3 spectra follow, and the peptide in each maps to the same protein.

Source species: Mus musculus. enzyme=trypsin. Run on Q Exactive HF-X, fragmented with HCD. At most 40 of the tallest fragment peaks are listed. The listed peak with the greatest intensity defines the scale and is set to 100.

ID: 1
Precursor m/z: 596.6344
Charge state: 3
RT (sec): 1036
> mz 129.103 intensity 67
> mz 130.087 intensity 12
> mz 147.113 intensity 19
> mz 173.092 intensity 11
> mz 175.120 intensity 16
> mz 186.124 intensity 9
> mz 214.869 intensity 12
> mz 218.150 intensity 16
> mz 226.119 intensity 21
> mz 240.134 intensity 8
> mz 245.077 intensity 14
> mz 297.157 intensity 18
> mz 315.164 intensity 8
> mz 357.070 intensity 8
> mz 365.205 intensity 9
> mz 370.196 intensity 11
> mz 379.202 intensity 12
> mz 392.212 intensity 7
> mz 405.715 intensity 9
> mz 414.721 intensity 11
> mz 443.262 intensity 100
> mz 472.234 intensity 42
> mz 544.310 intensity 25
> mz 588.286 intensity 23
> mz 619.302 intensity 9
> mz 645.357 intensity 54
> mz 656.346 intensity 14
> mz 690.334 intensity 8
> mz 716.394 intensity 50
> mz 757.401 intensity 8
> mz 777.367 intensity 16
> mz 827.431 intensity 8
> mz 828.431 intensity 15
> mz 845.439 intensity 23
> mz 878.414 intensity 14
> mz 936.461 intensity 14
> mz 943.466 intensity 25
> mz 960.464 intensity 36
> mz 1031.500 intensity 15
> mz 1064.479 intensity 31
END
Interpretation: RKQNETADEATTPQAK, firm
Interpreted peaks: 129.10 -> y1-H2O, 130.09 -> y1-NH3, 147.11 -> y1, 173.09 -> int. TA, 218.15 -> y2, 226.12 -> int. PQ, 245.08 -> int. DE, 297.16 -> int. PQA, 370.20 -> b6-H2O²⁺, 379.20 -> b6²⁺, 405.72 -> b7-H2O²⁺, 414.72 -> b7²⁺, 443.26 -> y4, 472.23 -> b8²⁺, 544.31 -> y5, 645.36 -> y6, 656.35 -> b5, 716.39 -> y7, 757.40 -> b6, 777.37 -> b14-NH3²⁺, 827.43 -> y8-H2O, 828.43 -> b7, 845.44 -> y8, 943.47 -> b8, 960.46 -> y9, 1031.50 -> y10
Probable co-eluting peptide: KGETSAANMQR [z=2] - 175.12 -> y1, 186.12 -> b2, 315.16 -> b3, 619.30 -> y5, 690.33 -> y6, 878.41 -> y8, 1064.48 -> y10

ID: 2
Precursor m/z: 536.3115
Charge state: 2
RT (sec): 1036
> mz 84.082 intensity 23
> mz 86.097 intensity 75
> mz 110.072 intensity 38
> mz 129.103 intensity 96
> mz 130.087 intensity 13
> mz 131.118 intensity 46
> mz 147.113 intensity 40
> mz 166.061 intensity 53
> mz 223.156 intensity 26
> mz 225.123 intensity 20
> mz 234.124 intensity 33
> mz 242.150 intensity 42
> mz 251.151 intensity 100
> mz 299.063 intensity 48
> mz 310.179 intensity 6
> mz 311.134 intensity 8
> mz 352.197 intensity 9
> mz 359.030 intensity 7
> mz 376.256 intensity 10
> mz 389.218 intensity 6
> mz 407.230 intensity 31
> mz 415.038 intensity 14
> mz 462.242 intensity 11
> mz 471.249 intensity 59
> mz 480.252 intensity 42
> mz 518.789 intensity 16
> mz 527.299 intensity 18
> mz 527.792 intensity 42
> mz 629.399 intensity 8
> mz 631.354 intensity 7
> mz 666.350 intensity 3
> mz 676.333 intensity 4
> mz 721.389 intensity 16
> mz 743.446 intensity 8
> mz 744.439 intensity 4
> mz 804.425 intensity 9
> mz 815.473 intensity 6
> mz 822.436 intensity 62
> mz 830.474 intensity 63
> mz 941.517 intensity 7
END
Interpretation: LQSNGPVTKK, firm
Interpreted peaks: 84.08 -> Imm-K-NH3, 86.10 -> Imm-L/I, 129.10 -> y1-H2O, 130.09 -> y1-NH3, 147.11 -> y1, 225.12 -> b2-NH3, 242.15 -> b2, 376.26 -> y3, 407.23 -> y8-NH3²⁺, 629.40 -> y6, 743.45 -> y7, 830.47 -> y8

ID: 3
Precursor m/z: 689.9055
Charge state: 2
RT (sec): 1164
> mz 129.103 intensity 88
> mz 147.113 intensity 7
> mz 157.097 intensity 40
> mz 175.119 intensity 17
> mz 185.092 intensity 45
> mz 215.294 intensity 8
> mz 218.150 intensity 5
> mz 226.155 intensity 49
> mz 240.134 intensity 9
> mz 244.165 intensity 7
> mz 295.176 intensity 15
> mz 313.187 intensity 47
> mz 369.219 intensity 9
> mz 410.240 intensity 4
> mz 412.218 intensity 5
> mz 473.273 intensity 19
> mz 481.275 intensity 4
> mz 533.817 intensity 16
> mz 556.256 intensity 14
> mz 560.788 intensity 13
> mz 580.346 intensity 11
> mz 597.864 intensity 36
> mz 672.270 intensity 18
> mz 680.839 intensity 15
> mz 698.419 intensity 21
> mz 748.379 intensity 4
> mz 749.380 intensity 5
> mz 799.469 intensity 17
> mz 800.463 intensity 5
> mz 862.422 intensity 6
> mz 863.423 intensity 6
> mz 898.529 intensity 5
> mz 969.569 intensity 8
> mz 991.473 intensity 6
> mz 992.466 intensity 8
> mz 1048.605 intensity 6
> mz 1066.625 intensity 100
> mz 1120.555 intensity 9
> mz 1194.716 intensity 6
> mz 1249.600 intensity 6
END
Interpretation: SPKPAVTPKPSAAK, firm
Interpreted peaks: 129.10 -> y1-H2O, 147.11 -> y1, 157.10 -> a2, 185.09 -> b2, 218.15 -> y2, 226.16 -> int. PK, 295.18 -> b3-H2O, 313.19 -> b3, 410.24 -> b4, 473.27 -> y5, 481.28 -> b5, 533.82 -> y11²⁺, 580.35 -> b6, 597.86 -> y12²⁺, 698.42 -> y7, 799.47 -> y8, 898.53 -> y9, 969.57 -> y10, 1066.63 -> y11, 1194.72 -> y12

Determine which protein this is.
Nucleolar and coiled-body phosphoprotein 1 (Nolc1, E9Q5C9).

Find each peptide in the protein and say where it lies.
LQSNGPVTKK (69-78), SPKPAVTPKPSAAK (394-407), RKQNETADEATTPQAK (589-604).

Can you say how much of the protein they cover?
40 of the 702 residues, or 6%.